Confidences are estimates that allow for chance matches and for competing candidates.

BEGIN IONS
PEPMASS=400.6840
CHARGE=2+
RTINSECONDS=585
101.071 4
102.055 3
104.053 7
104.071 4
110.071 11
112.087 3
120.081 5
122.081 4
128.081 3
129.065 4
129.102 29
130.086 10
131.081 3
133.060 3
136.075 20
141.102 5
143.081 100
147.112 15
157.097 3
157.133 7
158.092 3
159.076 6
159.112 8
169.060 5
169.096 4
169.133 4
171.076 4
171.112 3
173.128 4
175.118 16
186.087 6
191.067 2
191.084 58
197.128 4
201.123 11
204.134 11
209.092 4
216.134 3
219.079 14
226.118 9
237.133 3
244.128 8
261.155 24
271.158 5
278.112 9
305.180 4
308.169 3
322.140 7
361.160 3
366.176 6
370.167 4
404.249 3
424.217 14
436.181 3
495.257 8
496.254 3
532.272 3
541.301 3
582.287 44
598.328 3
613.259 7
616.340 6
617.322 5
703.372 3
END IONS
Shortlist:
  SMSAYNK | high
Mods: none | Molecular formula: C33H53N9O12S | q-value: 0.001 | Precursor neutral mass: 799.353 Da
Identified fragments: 104.053 is imm(M), 129.102 is y1-H2O, 130.086 is y1-NH3, 136.075 is imm(Y), 147.112 is y1, 191.084 is a2, 219.079 is b2, 244.128 is y2-NH3, 261.155 is y2, 322.140 is internal SAY, 424.217 is y3, 436.181 is internal SAYN, 495.257 is y4, 582.287 is y5

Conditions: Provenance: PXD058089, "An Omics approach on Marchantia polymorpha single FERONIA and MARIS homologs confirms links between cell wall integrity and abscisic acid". The sample was obtained from Marchantia polymorpha. Experimental condition: run type: fraction series; material: thallus with rhizoids; pooled conditions: Tak-1, Tak-2, Mpfer-1, Mpmri-1; extract: strong cation exchange fractionation; fraction: SCX fraction 6. The digesting enzyme was trypsin. The mass spectrometer used was Q Exactive Plus, with HCD as the fragmentation method.